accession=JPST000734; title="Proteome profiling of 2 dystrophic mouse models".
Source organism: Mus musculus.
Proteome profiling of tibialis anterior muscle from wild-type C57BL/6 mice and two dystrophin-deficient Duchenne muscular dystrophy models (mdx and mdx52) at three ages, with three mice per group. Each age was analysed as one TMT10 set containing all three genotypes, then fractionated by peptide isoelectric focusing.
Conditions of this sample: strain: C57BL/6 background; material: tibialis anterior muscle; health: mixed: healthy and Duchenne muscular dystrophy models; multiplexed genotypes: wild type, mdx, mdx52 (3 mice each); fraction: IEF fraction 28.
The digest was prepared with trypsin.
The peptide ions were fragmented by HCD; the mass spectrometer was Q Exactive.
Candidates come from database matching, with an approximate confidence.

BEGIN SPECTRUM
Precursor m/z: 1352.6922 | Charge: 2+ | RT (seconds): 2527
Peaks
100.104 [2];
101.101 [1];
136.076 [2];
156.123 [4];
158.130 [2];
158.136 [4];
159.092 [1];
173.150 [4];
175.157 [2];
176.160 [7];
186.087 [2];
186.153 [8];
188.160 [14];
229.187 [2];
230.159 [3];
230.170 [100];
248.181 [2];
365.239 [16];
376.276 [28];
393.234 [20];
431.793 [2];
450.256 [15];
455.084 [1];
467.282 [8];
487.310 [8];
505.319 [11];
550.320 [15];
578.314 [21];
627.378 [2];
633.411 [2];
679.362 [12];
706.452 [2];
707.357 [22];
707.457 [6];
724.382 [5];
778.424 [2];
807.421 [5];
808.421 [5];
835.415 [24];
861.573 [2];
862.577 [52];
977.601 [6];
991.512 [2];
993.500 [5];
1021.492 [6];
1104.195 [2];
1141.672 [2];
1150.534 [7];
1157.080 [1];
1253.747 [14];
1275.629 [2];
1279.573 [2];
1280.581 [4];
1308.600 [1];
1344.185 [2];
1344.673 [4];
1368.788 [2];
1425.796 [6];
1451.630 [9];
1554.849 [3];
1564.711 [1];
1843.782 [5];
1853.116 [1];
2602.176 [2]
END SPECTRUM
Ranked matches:
- (tmt)-YGQEQWEEGDLYDK(tmt)EK(tmt), probability 0.99
Elemental formula: C113[13C]12H185N24[15N]3O39
Calculated monoisotopic mass: 2703.3637 Da
Precursor mass error: +2.3 ppm
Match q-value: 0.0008
From protein: Titin (Ttn, A2ASS6)
Observed mass: 2703.370 Da
Fragment annotation:
136.08: immonium Y
159.09: immonium W
186.09: int(GQ)
230.17: intact tag
365.24: a1
376.28: y1
393.23: b1
450.26: b2
487.31: y2-H2O
505.32: y2
550.32: a3
578.31: b3
679.36: a4
707.36: b4
807.42: a5
808.42: a5 isotope
835.42: b5
862.58: y3
977.60: y4
993.50: a6
1021.49: b6
1150.53: b7
1253.75: y6
1279.57: b8
1344.19: prec-NH3^2
1368.79: y7
1425.80: y8
1451.63: b10
1554.85: y9
1564.71: b11